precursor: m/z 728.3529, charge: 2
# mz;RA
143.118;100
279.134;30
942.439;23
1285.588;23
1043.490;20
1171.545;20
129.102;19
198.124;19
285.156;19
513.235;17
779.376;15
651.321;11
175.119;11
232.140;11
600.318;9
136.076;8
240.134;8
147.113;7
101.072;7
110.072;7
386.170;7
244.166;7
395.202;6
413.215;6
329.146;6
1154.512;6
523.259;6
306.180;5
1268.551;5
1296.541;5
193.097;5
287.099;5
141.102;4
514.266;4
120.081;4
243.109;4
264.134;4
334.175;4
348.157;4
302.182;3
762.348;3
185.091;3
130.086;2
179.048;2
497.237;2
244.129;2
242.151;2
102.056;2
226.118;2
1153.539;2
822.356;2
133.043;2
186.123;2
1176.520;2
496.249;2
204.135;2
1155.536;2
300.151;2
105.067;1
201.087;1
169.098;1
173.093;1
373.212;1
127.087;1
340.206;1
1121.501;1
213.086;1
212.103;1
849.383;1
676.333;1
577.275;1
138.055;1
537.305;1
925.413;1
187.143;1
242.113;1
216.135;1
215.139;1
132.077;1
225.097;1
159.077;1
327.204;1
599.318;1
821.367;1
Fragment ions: 101.072 imm Q; 136.076 imm Y; 143.118 a1; 175.119 y1; 232.140 y2; 243.109 internal NQ; 285.156 b2; 395.202 y3; 413.215 b3; 496.249 b4-H2O; 497.237 b4-NH3; 513.235 y8-H2O(2+); 514.266 b4; 523.259 y4; 577.275 y9-H2O(2+); 651.321 y5; 762.348 y6-NH3; 779.376 y6; 925.413 y7-NH3; 942.439 y7; 1043.490 y8; 1153.539 y9-H2O; 1154.512 y9-NH3; 1171.545 y9; 1268.551 y10-NH3; 1285.588 y10
Peptide call: [+57.0215]-INQTYQQQYGR, 80%
Neutral mass: 1454.691 Da

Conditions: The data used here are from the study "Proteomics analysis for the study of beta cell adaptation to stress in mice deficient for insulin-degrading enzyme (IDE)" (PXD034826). The material is from Mus musculus. Sample details: strain: NOD; material: pancreatic islets. The proteins were cleaved with trypsin. Spectra from timsTOF. Peaks come from MaxQuant's processed lists, in which most multiply charged fragments are given as 1+.